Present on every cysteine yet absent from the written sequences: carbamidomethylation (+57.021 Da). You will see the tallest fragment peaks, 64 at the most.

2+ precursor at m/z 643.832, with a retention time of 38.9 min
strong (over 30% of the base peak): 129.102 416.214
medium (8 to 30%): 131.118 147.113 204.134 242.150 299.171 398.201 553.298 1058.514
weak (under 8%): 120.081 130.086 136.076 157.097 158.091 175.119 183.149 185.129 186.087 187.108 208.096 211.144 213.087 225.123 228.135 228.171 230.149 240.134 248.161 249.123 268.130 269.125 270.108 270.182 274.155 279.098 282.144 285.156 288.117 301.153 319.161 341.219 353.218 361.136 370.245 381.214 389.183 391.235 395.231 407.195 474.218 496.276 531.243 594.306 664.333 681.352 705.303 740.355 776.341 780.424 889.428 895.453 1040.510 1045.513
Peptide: IQGVLASSDPN(+0.98)GK
Match confidence: 99%
Formula: C54H91N15O21 | Calculated mass: 1285.6514 Da | Share of listed intensity explained: 66% | Bond coverage: 10 of 12 | Protein match: Uncharacterized protein (TDE_2708, Q73J68) | Position in protein: 1956-1968 | Taxon: Treponema denticola | Observed mass: 1285.649 Da | Stretches of unproven order: I1-Q2
Assigned peaks: 129.102 y1-H2O, 130.086 y1-NH3, 147.113 y1, 187.108 y2-NH3, 204.134 y2, 225.123 b2-NH3, 242.150 b2, 270.108 int. PN(+0.98)G, 270.182 int. GVL, 282.144 b3-NH3, 285.156 int. QGV, 299.171 b3, 301.153 y3-H2O, 319.161 y3, 341.219 int. GVLA, 361.136 int. ASSD, 381.214 b4-NH3, 398.201 y4-H2O, 416.214 y4, 531.243 y5, 705.303 y7, 776.341 y8, 889.428 y9, 1045.513 y11

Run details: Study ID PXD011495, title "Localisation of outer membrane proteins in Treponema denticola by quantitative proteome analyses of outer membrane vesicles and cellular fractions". The sample comes from Treponema denticola ATCC 35405. Recorded for this sample: strain: ATCC 35405. Protease: trypsin. What were the spectra measured on? Q Exactive.